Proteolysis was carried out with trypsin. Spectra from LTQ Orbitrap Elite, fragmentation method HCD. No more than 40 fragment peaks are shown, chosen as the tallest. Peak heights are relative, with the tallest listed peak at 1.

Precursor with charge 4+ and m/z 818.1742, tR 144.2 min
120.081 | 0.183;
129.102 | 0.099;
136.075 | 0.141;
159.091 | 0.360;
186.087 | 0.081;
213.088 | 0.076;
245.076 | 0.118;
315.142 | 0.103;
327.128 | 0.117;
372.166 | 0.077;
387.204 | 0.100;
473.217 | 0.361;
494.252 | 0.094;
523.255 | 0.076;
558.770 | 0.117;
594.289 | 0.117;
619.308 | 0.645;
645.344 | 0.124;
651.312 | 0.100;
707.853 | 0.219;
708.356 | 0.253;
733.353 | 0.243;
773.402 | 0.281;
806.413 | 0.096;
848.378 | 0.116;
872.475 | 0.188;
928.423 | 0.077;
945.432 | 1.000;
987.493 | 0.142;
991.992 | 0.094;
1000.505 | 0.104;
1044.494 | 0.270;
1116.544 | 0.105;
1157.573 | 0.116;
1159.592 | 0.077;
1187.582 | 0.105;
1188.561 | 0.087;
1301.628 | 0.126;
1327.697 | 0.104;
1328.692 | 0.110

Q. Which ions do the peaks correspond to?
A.
- 619.308: y5
- 733.353: y6
- 848.378: y7
- 945.432: y8
- 473.217: y8++
- 1044.494: y9
- 1157.573: y10
- 1327.697: y12
- 645.344: b5
- 773.402: b6
- 387.204: b6++
- 872.475: b7
- 987.493: b8
- 494.252: b8++
- 1116.544: b9
- 558.770: b9++
- 1187.582: b10
- 594.289: b10++
- 1301.628: b11
- 651.312: b11++
- 707.853: b12++
- 1000.505: b17++
- 129.102: y1-H2O
- 928.423: y8-NH3
- 806.413: b14-NH3++
- 991.992: b17-NH3++
- 186.087: int. AN
- 213.088: int. PD
- 245.076: int. DE
- 315.142: int. WQ
- 327.128: int. PDN
- 372.166: int. WQG
- 120.081: F immonium
- 136.075: Y immonium
- 159.091: W immonium
- 708.356: b12++ isotope
- 1328.692: y12 isotope

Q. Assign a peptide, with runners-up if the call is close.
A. NFRNIQVDEANLLTWQGLIVPDNPPYDK
Probability: 0.99

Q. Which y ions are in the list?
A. y5, y6, y7, y8, y9, y10 and y12.

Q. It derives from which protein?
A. Ubiquitin-conjugating enzyme E2 L3 (UBE2L3, P68036), residues 21 to 48.

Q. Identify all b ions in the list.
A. b5, b6, b7, b8, b9, b10, b11, b12 and b17.